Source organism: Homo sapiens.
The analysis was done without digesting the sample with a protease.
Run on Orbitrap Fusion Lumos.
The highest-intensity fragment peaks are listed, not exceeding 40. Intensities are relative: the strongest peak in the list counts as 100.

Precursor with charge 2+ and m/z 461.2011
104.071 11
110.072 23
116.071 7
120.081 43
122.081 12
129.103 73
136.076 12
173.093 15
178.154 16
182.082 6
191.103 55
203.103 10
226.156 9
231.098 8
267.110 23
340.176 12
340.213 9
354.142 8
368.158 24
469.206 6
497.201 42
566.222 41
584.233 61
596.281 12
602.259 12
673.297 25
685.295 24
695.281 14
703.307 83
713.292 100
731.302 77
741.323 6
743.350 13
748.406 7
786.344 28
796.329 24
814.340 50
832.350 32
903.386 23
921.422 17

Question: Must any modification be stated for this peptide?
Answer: None.

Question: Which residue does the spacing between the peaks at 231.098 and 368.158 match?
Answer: They sit 137.060 apart, and that matches histidine (H) (residue mass 137.059).

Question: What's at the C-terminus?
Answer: Alanine, A.

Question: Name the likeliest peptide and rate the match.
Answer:
- TEHESFTA - near certain, 99%

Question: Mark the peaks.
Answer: 191.103: y2; 231.098: b2; 368.158: b3; 497.201: b4; 584.233: b5; 731.302: b6; 832.350: b7; 173.093: y2-18; 673.297: y6-18; 566.222: b5-18; 713.292: b6-18; 814.340: b7-18; 203.103: a2; 469.206: a4; 703.307: a6; 267.110: int EH; 354.142: int HES; 110.072: immonium H; 120.081: immonium F

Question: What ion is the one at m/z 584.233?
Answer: It is b5 at m/z 584.233: the first 5 residues (TEHES), charge 1+.

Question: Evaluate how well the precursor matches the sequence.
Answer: Since the calculated m/z is 461.2011, the error works out to +0.1 ppm.

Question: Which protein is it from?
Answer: Ras-related protein Ral-B (RALB, P11234), residues 96 to 103.

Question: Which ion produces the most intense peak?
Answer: Identity of m/z 713.292: b6-18 - the first 6 residues (TEHESF), charge 1+ after loss of water.